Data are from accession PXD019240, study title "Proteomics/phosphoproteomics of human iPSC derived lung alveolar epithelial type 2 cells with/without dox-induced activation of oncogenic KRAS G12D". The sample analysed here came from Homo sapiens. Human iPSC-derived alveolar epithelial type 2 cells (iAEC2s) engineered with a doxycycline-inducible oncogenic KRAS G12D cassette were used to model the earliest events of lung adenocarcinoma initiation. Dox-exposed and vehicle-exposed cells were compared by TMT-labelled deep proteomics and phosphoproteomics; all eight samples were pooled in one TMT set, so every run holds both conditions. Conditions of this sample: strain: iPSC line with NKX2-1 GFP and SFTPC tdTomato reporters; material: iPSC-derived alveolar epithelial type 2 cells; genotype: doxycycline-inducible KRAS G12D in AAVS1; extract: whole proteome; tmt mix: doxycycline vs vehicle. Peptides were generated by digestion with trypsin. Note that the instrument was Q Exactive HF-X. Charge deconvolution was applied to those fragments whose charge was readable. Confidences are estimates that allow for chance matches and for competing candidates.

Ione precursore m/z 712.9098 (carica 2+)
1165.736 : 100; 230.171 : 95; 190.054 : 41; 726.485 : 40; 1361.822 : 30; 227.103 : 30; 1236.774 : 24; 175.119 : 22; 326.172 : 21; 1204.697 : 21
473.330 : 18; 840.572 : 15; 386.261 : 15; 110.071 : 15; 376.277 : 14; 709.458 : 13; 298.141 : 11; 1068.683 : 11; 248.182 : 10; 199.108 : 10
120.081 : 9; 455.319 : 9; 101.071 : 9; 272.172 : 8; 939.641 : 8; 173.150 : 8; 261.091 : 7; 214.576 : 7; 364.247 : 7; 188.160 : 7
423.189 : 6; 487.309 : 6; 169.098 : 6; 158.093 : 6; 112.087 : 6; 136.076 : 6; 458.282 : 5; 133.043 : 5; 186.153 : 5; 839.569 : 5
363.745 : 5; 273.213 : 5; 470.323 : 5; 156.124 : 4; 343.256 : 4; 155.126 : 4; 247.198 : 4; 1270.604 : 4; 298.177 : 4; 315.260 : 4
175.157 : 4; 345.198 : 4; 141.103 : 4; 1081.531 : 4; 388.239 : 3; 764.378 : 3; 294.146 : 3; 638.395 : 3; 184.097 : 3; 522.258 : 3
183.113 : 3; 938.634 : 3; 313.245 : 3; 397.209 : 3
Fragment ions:
112.087,imm R-17
158.093,y1-17
175.119,y1
190.054,b1
230.171,cleaved tag
261.091,b2
272.172,y2
294.146,b3-64
423.189,b4-64
522.258,b5-64
709.458,y4-17
726.485,y4
839.569,y5
938.634,y6
Sequence: [Acetyl]-M[Oxidation]APEVLPK[TMT6plex]PR
ID confidence: near certain
Not ruled out: none close
Modifications: acetylation on the N-terminus, oxidation on M1 and a TMT 6/10/11-plex tag on K8
Theoretical neutral mass: 1423.8060 Da
Precursor error: -0.7 ppm
Matched intensity: 33%
Backbone bonds with an ion: 7 of 9
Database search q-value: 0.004
Taxon: Homo sapiens
Measured neutral mass: 1423.805 Da
Order taken from the database: P3-E4, P7-K8